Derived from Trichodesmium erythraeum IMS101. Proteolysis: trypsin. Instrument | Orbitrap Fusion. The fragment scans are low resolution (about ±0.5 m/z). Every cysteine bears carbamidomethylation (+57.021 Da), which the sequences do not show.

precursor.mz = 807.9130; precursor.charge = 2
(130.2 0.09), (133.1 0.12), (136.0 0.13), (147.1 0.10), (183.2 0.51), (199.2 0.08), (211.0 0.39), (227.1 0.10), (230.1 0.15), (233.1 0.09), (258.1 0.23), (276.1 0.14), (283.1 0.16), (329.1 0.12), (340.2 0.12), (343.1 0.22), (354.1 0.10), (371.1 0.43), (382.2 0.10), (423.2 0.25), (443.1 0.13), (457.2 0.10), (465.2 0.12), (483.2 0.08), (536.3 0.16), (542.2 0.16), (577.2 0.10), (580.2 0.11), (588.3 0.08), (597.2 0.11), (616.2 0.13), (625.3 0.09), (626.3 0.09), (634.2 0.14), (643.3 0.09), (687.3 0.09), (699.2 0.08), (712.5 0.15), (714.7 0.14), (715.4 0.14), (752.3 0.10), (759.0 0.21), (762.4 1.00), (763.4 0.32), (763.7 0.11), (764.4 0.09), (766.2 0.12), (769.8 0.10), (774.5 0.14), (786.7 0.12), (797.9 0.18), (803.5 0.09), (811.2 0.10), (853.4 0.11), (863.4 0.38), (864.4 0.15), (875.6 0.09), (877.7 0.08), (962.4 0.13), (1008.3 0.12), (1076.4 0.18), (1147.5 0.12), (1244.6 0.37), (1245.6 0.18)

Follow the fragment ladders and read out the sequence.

Neutral mass 1613.811 Da (precursor m/z 807.9130, 2+).

The y ions, taken from the C-terminus, build up from water plus a proton (19.018):
y1 147.1: +128.1 = K/Q
y2 276.1: +129.0 = E
y3 423.2: +147.1 = F
y4 536.3: +113.1 = L/I
y6 762.4: +226.1 = maybe E + P, or L/I + L/I; order not shown
y7 863.4: +101.0 = T
y8 962.4: +99.0 = V
y9 1076.4: +114.0 = N
y10 1147.5: +71.1 = A
y11 1244.6: +97.1 = P
Going from the last y ion to the whole peptide (MH+): 370.2 = a stretch of undetermined residues

b ions: N-terminus first, starting mass one proton (1.007):
b2 211.0: +210.0 = maybe L/I + P; order not shown
b3 371.1: +160.1 = C(+57.02)
b? 752.3: +381.2 = a stretch of undetermined residues
b? 853.4: +101.1 = T

What the steps support is (210.0 Da)CPANVT(226.1 Da)LFE(K/Q); they leave the rest open. L is written for L/I.

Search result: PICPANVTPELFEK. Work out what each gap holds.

- PI: calculated 210.137, observed 210.0
- PE: calculated 226.095, observed 226.1
The whole peptide comes to 1613.812 Da, against 1613.811 measured.

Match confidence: firm, 99%
Peak identities: {"y_1": 147.1, "a_2": 183.2, "b_2": 211.0, "y_2-H2O": 258.1, "y_2": 276.1, "a_3": 343.1, "b_3": 371.1, "y_3": 423.2, "y_4": 536.3, "a_6": 625.3, "b_7": 752.3, "y_6": 762.4, "y_6 13C": 763.4, "b_8": 853.4, "y_7": 863.4, "y_7 13C": 864.4, "y_8": 962.4, "y_9": 1076.4, "y_10": 1147.5, "y_11": 1244.6, "y_11 13C": 1245.6}